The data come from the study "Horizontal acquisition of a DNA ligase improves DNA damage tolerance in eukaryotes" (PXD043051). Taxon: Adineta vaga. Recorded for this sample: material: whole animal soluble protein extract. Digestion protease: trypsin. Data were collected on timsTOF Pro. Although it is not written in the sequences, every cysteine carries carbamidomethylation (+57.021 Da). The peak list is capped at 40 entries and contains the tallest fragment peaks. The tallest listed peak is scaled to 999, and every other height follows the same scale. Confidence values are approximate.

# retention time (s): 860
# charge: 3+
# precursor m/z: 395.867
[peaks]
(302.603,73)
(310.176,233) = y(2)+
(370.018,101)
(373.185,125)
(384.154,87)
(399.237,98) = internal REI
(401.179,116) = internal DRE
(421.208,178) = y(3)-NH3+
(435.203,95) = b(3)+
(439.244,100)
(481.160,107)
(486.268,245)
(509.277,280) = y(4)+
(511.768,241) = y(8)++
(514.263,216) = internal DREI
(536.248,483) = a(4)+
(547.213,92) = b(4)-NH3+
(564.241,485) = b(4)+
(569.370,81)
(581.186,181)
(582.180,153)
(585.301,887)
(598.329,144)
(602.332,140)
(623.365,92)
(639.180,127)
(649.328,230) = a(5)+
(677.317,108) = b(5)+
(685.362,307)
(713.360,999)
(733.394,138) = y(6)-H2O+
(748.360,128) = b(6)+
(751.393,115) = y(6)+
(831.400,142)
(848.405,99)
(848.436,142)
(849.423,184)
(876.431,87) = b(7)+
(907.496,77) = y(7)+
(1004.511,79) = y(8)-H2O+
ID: YDREIAQYK
Reliability: 99%
Runners-up: n/a
Modified residues: none
Molecular formula: C53H80N14O17
Intensity explained: 44%
Backbone bonds with an ion: 7 of 8
Measured neutral mass: 1184.579 Da
Residues the ladder does not order: Y8-K9